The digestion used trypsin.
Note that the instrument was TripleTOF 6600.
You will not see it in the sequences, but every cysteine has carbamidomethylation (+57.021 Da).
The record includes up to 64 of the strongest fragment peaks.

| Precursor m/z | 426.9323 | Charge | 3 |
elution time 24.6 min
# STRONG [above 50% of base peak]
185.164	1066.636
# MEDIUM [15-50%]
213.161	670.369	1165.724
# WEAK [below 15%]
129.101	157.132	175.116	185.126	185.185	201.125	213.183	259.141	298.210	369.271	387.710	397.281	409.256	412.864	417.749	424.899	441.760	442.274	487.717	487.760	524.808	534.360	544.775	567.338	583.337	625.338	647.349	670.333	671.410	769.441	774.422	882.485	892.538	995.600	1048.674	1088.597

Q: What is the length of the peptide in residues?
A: Residue count: 12.

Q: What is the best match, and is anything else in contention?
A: LVALLVHTGVTR [very strong]

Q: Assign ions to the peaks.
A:
ion	m/z
y(10)	1066.64
a(2)	185.16
b(2)	213.16
y(11)	1165.72
y(6)	670.37
y(7)	769.44
y(9)	995.60
int ALL	298.21
y(8)^2	441.76
y(10)-H2O^2	524.81
y(1)	175.12
int VT	201.13
y(2)-NH3	259.14
b(4)	397.28

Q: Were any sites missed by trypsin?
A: No.

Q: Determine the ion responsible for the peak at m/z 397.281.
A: The annotation at m/z 397.281 is b(4), which stands for the first 4 residues (LVAL), charge 1+.

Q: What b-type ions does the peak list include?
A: b2 and b4.

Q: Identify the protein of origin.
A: GDP dissociation inhibitor (X801_06348, A0A1S8WTQ2), residues 87 to 98.